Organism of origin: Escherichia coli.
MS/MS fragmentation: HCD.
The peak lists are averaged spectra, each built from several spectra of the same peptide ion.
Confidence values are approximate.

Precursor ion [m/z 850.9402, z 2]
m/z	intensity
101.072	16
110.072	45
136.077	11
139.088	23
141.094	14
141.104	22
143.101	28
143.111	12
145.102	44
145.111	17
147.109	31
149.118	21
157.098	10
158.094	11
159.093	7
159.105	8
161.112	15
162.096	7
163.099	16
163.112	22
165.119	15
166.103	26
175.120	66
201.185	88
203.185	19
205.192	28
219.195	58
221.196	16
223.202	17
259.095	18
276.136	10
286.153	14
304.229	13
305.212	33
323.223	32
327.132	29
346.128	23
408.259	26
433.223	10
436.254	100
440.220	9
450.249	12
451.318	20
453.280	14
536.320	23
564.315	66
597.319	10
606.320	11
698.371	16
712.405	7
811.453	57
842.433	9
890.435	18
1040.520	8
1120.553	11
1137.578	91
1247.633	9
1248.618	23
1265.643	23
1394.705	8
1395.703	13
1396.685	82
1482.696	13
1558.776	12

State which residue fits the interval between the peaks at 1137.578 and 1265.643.
Difference 128.065, in line with glutamine (Q) (residue mass 128.059).

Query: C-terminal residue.
Arginine, i.e. R.

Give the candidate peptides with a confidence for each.
[iTRAQ8plex]-MQPNDITFFQR, 99%

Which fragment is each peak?
101.072 → imm Q
158.094 → y1-NH3
175.120 → y1
286.153 → y2-NH3
305.212 → whole tag
327.132 → internal PND
408.259 → a1
433.223 → y3-NH3
436.254 → b1
440.220 → internal PNDI
450.249 → y3
536.320 → a2
564.315 → b2
597.319 → y4
698.371 → y5
811.453 → y6
842.433 → p-NH3^2
890.435 → b5
1040.520 → y8
1120.553 → y9-NH3
1137.578 → y9
1247.633 → y10-H2O
1248.618 → y10-NH3
1265.643 → y10

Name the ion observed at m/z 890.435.
m/z 890.435 is labelled b5, which refers to the first 5 residues (MQPND), charge 1+.

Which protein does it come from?
N(4)-acetylcytidine amidohydrolase (yqfB, P67603), residues 1 to 11.

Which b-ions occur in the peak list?
b1, b2 and b5.

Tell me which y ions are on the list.
y1, y3, y4, y5, y6, y8, y9 and y10.